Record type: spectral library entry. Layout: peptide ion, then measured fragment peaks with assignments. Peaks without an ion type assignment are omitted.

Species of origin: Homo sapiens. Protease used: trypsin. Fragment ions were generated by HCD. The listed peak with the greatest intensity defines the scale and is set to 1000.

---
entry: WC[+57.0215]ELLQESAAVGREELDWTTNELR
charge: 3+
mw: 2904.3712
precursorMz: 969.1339
ions:
  - [159.092, 737, "immonium W"]
  - [175.119, 96, "y1"]
  - [288.203, 140, "y2"]
  - [290.080, 120, "C[+57.0215]E internal"]
  - [319.122, 198, "a2"]
  - [347.117, 422, "b2"]
  - [403.164, 206, "C[+57.0215]EL internal"]
  - [476.160, 422, "b3"]
  - [516.247, 76, "C[+57.0215]ELL internal"]
  - [561.249, 58, "a4"]
  - [589.244, 207, "b4"]
  - [632.340, 46, "y5"]
  - [674.332, 64, "a5"]
  - [702.330, 75, "b5"]
  - [733.388, 71, "y6"]
  - [809.894, 244, "y13(2+)"]
  - [859.431, 82, "y14(2+)"]
  - [894.947, 140, "y15(2+)"]
  - [919.463, 357, "y7"]
  - [930.469, 133, "y16(2+)"]
  - [963.467, 77, "precursor-NH3(3+)"]
  - [965.468, 42, "y17-NH3(2+)"]
  - [973.982, 294, "y17(2+)"]
  - [974.483, 460, "y17(2+)+i"]
  - [1029.503, 79, "y18-H2O(2+)"]
  - [1034.490, 82, "y8"]
  - [1038.506, 446, "y18(2+)"]
  - [1093.529, 62, "y19-H2O(2+)"]
  - [1094.023, 173, "y19-NH3(2+)"]
  - [1102.534, 775, "y19(2+)"]
  - [1147.579, 63, "y9"]
  - [1159.076, 629, "y20(2+)"]
  - [1215.626, 326, "y21(2+)"]
  - [1216.119, 540, "y21(2+)+i"]
  - [1271.141, 63, "y22-H2O(2+)"]
  - [1280.150, 503, "y22(2+)"]
  - [1280.641, 1000, "y22(2+)+i"]
  - [1360.158, 158, "y23(2+)"]
Match confidence: 0.99

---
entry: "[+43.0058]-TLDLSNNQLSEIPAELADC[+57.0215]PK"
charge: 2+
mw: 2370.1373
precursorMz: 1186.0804
ions:
  - [129.103, 146, "y1-H2O"]
  - [145.061, 90, "b1"]
  - [229.119, 90, "LD internal"]
  - [244.165, 437, "y2"]
  - [298.140, 115, "PAE internal"]
  - [330.167, 186, "LSE internal"]
  - [373.172, 443, "b3"]
  - [404.198, 194, "y3"]
  - [482.260, 87, "PAELA internal"]
  - [486.258, 179, "b4"]
  - [519.223, 90, "y4"]
  - [573.287, 84, "b5"]
  - [590.264, 157, "y5"]
  - [703.348, 121, "y6"]
  - [832.392, 99, "y7"]
  - [912.411, 131, "b8-NH3"]
  - [929.433, 128, "b8"]
  - [982.480, 78, "y9-H2O"]
  - [983.463, 82, "y9-NH3"]
  - [1000.476, 1000, "y9"]
  - [1113.568, 199, "y10"]
  - [1242.615, 90, "y11"]
  - [1329.641, 271, "y12"]
  - [1442.731, 241, "y13"]
  - [1684.827, 84, "y15"]
Match confidence: 0.99

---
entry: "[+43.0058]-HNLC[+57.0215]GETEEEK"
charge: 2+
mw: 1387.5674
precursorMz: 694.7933
ions:
  - [102.055, 122, "immonium E"]
  - [110.072, 725, "immonium H"]
  - [129.102, 234, "y1-H2O"]
  - [130.087, 160, "y1-NH3"]
  - [147.113, 270, "y1"]
  - [153.077, 400, "a1"]
  - [181.072, 1000, "b1"]
  - [258.145, 201, "y2-H2O"]
  - [259.092, 53, "EE internal"]
  - [276.155, 237, "y2"]
  - [278.088, 267, "b2-NH3"]
  - [295.115, 274, "b2"]
  - [387.188, 146, "y3-H2O"]
  - [391.172, 291, "b3-NH3"]
  - [405.197, 106, "y3"]
  - [408.198, 110, "b3"]
  - [534.242, 100, "y4"]
  - [551.203, 81, "b4-NH3"]
  - [635.288, 222, "y5"]
  - [764.327, 53, "y6"]
  - [821.352, 438, "y7"]
  - [964.359, 109, "y8-NH3"]
  - [981.382, 541, "y8"]
  - [1094.467, 291, "y9"]
  - [1191.482, 56, "y10-NH3"]
  - [1208.509, 326, "y10"]
Match confidence: 0.99

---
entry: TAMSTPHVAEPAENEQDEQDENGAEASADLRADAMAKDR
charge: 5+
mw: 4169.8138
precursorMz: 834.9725
ions:
  - [101.071, 295, "immonium Q"]
  - [102.055, 280, "immonium E"]
  - [104.053, 270, "immonium M"]
  - [145.097, 909, "a2"]
  - [173.092, 849, "b2"]
  - [175.119, 288, "y1"]
  - [226.083, 140, "EN-H2O internal"]
  - [244.093, 408, "EN internal"]
  - [245.077, 273, "DE internal"]
  - [298.140, 178, "AEP internal"]
  - [304.132, 134, "b3"]
  - [355.126, 226, "ENE-H2O internal"]
  - [373.135, 216, "ENE internal"]
  - [412.183, 130, "PAEN internal"]
  - [513.241, 122, "b10(2+)"]
  - [534.269, 168, "PHVAE internal"]
  - [573.806, 462, "y10(2+)"]
  - [597.288, 115, "b12(2+)"]
  - [631.319, 117, "y11(2+)"]
  - [666.838, 254, "y12(2+)"]
  - [691.350, 155, "y6"]
  - [710.353, 404, "y13(2+)"]
  - [710.855, 460, "y13(2+)+i"]
  - [745.874, 758, "y14(2+)"]
  - [746.373, 822, "y14(2+)+i"]
  - [783.351, 266, "b15(2+)"]
  - [810.395, 1000, "y15(2+)"]
  - [826.695, 125, "y23(3+)"]
  - [845.913, 281, "y16(2+)"]
  - [874.422, 757, "y17(2+)"]
  - [931.446, 698, "y18(2+)"]
  - [987.460, 202, "y19-NH3(2+)"]
  - [995.967, 408, "y19(2+)"]
  - [1025.472, 715, "b10"]
  - [1044.962, 125, "y20-NH3(2+)"]
  - [1045.464, 189, "y20-NH3(2+)+i"]
  - [1053.479, 691, "y20(2+)"]
  - [1108.998, 207, "y21-NH3(2+)"]
  - [1117.515, 271, "y21(2+)"]
  - [1193.553, 159, "b12"]
  - [1322.609, 197, "b13"]
Match confidence: 0.99

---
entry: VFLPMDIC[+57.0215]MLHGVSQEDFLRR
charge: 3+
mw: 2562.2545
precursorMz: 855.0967
ions:
  - [101.071, 73, "immonium Q"]
  - [102.055, 64, "immonium E"]
  - [104.053, 44, "immonium M"]
  - [110.072, 72, "immonium H"]
  - [120.081, 438, "immonium F"]
  - [175.119, 137, "y1"]
  - [201.106, 93, "PM-CO internal"]
  - [217.137, 147, "ML-CO internal"]
  - [219.149, 603, "a2"]
  - [229.100, 54, "PM internal"]
  - [245.132, 82, "ML internal"]
  - [247.144, 893, "b2"]
  - [274.122, 53, "IC[+57.0215] internal"]
  - [344.127, 113, "PMD internal"]
  - [360.229, 74, "b3"]
  - [457.212, 59, "LPMD internal"]
  - [591.373, 78, "y4"]
  - [603.817, 43, "y10(2+)"]
  - [672.352, 54, "y11(2+)"]
  - [735.351, 512, "y18(3+)"]
  - [773.046, 130, "y19(3+)"]
  - [794.409, 66, "y13(2+)"]
  - [874.423, 171, "y14(2+)"]
  - [930.964, 164, "y15(2+)"]
  - [988.480, 246, "y16(2+)"]
  - [1053.999, 137, "y17(2+)"]
  - [1093.517, 43, "y18-H2O(2+)"]
  - [1094.021, 97, "y18-NH3(2+)"]
  - [1102.527, 1000, "y18(2+)"]
  - [1159.068, 131, "y19(2+)"]
Match confidence: 0.99